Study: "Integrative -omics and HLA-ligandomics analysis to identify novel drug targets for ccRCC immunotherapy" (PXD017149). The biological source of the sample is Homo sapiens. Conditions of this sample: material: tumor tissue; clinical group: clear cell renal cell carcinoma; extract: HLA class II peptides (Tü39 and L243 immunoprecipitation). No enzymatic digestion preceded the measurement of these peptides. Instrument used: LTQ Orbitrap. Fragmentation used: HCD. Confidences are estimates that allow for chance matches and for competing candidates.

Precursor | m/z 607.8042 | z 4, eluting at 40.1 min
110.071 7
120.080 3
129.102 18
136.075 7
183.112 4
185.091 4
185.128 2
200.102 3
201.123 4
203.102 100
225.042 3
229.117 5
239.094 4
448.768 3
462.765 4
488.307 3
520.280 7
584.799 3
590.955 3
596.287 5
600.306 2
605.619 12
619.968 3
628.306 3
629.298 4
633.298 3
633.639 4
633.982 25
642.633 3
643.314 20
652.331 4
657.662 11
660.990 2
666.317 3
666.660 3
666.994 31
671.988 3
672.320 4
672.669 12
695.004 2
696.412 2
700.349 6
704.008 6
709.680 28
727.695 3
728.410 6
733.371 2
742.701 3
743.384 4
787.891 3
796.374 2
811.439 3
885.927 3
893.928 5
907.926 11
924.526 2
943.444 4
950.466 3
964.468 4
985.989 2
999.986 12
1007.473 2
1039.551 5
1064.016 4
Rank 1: LDNTRKPVDEYKDCHLAQVPS
Confidence: 99%
Molecular formula: C104H166N30O35S
Precursor mass error: +1.0 ppm
Matched intensity: 62%
Cleavages seen: 12 of 20
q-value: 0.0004
Protein match: Serotransferrin (TF, P02787)
Residues: 247-267
Observed mass: 2427.188 Da
Residues the ladder does not order: L1-D2, N3-R5, P7-V8, Y11-D13, C14-H15, P20-S21
Fragment annotation: 110.071 H immonium, 136.075 Y immonium, 185.091 y2-H2O+, 185.128 internal LA, 200.102 internal AQ, 201.123 a2+, 203.102 y2+, 229.117 b2+, 462.765 b8++, 520.280 b9++, 584.799 b10++, 600.306 b5+, 605.619 b15+++, 643.314 b16+++, 666.994 b17+++, 709.680 b18+++, 728.410 b6+, 742.701 b19+++, 787.891 b13++, 907.926 b15++, 924.526 b8+, 964.468 b16++, 999.986 b17++, 1039.551 b9+, 1064.016 b18++